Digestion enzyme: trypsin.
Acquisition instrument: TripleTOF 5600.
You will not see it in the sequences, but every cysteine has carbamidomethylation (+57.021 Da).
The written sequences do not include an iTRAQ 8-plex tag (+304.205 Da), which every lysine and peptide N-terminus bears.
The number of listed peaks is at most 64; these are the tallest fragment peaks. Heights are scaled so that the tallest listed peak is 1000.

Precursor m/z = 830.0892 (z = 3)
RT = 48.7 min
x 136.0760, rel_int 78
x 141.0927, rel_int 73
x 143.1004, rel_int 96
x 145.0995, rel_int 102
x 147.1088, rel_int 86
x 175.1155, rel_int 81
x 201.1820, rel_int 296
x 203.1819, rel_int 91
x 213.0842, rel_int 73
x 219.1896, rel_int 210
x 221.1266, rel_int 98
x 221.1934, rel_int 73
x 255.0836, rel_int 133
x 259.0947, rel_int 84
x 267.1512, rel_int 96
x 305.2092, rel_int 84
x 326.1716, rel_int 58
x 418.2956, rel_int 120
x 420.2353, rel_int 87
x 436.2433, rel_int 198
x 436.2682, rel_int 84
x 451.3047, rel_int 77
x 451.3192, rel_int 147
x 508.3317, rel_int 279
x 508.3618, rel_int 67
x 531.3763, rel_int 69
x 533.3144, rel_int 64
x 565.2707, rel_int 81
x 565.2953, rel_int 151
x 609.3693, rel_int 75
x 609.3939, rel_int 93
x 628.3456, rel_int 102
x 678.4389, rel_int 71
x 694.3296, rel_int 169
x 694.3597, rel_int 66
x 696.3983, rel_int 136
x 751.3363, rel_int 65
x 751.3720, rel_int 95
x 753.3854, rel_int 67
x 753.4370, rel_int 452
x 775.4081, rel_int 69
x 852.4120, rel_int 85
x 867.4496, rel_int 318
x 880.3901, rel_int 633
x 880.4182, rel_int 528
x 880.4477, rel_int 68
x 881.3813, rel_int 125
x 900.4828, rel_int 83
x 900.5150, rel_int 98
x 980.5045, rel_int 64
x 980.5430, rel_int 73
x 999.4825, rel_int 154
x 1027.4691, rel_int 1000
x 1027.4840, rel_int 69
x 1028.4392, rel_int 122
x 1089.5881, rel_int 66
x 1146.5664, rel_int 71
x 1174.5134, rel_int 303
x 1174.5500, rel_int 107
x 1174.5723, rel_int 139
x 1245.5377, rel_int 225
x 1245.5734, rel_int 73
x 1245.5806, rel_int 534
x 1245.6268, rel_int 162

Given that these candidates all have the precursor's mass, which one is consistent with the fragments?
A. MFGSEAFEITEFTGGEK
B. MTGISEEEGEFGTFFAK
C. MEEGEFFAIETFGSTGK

C (MEEGEFFAIETFGSTGK). The number of matched b and y ions is 1 for A, 1 for B and 12 for C.

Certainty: 99%
Identified fragments:
* 451.3192 = y1
* 508.3317 = y2
* 565.2953 = b2
* 609.3939 = y3
* 694.3296 = b3
* 751.3720 = b4
* 753.4370 = y5
* 852.4120 = a5
* 880.3901 = b5
* 900.5150 = y6
* 1027.4691 = b6
* 1174.5500 = b7
* 1245.5734 = b8